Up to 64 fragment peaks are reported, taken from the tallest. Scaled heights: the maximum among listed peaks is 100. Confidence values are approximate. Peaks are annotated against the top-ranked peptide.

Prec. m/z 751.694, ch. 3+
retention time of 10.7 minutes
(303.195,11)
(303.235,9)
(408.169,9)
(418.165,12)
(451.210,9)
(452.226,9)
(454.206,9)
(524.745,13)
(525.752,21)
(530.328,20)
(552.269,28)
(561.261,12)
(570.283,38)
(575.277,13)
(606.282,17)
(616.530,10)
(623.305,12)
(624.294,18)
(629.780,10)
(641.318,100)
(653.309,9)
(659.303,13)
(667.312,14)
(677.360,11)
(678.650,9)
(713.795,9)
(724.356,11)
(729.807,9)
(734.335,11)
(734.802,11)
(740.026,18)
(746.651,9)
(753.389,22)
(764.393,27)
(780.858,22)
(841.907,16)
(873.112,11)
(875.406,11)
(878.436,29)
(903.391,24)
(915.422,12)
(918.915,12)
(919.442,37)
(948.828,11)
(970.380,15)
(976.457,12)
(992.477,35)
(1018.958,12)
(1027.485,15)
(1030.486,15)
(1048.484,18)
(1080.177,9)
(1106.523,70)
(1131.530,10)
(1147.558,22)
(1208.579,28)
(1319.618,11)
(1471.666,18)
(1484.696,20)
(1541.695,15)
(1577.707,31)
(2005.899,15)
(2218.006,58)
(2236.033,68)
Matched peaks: none
Top hit: unknown

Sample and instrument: For digestion, trypsin was used. These are CID spectra acquired on timsTOF Pro.